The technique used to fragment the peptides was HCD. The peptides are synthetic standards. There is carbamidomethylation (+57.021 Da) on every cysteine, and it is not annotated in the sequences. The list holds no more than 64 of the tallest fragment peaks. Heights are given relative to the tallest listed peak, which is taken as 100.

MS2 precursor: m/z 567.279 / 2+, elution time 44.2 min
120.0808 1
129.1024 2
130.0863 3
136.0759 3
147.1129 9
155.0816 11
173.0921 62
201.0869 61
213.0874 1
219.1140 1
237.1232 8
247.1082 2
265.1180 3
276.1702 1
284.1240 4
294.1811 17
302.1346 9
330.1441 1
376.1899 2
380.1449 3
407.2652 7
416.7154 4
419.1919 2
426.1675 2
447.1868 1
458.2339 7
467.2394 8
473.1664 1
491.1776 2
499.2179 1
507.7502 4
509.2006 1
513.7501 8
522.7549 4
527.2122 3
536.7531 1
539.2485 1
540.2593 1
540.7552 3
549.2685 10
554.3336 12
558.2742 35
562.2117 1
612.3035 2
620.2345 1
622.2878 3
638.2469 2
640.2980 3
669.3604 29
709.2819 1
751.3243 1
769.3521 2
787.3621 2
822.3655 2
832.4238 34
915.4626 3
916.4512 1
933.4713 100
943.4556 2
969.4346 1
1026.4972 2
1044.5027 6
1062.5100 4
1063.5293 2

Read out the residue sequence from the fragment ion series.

Precursor m/z = 567.279, charge = 2+, neutral mass = 1132.543 Da.

The y ladder begins at 19.018 (water plus a proton) and is read from the C-terminus:
y1 147.1129: +128.0951 = K
y2 294.1811: +147.0682 = F
y3 407.2652: +113.0841 = L/I
y4 554.3336: +147.0684 = F
y5 669.3604: +115.0268 = D
y6 832.4238: +163.0634 = Y
y7 933.4713: +101.0475 = T
y8 1062.5100: +129.0387 = E
The last y ion falls 71.04 short of MH+, which corresponds to A

From the N-terminus, the b series, with one proton (1.007) as its origin:
b2 201.0869: +200.0796 = maybe A + E; order not shown
b3 302.1346: +101.0477 = T

It matches AETYDFLFK, which is 1132.544 Da by calculation. The masses do not tell L from I, so that choice is not read from the ladders.

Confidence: very high, 99%
Fragment ions: {"immonium F": 120.0808, "y1-H2O": 129.1024, "y1-NH3": 130.0863, "immonium Y": 136.0759, "y1": 147.1129, "a2": 173.0921, "b2": 201.0869, "internal TY-CO": 237.1232, "internal TY-H2O": 247.1082, "internal TY": 265.1180, "y2-H2O": 276.1702, "b3-H2O": 284.1240, "y2": 294.1811, "b3": 302.1346, "internal TYD": 380.1449, "y3": 407.2652, "y6^2": 416.7154, "internal YDF": 426.1675, "b4-H2O": 447.1868, "y7-H2O^2": 458.2339, "y7^2": 467.2394, "y8-H2O^2": 522.7549, "internal TYDF": 527.2122, "internal YDFL": 539.2485, "y4": 554.3336, "precursor-H2O^2": 558.2742, "b5-H2O": 562.2117, "y5": 669.3604, "b6-H2O": 709.2819, "b7-H2O": 822.3655, "y6": 832.4238, "y7-H2O": 915.4626, "y7-NH3": 916.4512, "y7": 933.4713, "b8-H2O": 969.4346, "y8-H2O": 1044.5027, "y8": 1062.5100}